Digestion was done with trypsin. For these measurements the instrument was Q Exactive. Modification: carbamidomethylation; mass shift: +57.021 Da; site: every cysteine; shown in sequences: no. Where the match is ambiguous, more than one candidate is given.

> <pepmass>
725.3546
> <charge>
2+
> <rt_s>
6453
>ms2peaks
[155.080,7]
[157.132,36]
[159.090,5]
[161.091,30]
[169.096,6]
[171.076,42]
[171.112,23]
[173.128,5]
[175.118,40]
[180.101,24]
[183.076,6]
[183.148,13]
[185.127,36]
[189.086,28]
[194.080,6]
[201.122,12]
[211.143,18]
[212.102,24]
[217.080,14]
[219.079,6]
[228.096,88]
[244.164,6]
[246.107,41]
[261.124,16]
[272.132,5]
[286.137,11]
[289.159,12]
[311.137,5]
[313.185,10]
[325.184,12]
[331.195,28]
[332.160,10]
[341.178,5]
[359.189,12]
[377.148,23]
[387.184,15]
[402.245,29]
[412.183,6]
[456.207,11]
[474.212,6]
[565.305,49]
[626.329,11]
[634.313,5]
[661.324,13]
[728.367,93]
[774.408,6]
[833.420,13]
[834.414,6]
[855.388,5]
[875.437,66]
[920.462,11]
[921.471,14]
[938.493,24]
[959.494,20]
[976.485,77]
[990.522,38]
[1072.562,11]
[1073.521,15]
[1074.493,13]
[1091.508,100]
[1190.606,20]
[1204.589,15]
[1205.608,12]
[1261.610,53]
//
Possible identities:
1) STGLDTFYYLNR, 0.99
Modified residues: none | Matched intensity: 64% | Cleavages seen: 10 of 11 | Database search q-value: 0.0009 | Observed mass: 1448.695 Da
Identified fragments:
mz,ion
175.118,y1+
289.159,y2+
402.245,y3+
565.305,y4+
728.367,y5+
875.437,y6+
976.485,y7+
1091.508,y8+
1204.589,y9+
1261.610,y10+
189.086,b2+
246.107,b3+
359.189,b4+
474.212,b5+
272.132,y2-NH3+
1074.493,y8-NH3+
171.076,b2-H2O+
228.096,b3-H2O+
341.178,b4-H2O+
456.207,b5-H2O+
161.091,a2+
331.195,a4+
171.112,internal GL
217.080,internal DT
286.137,internal GLD
311.137,internal FY
387.184,internal TGLD
412.183,internal TFY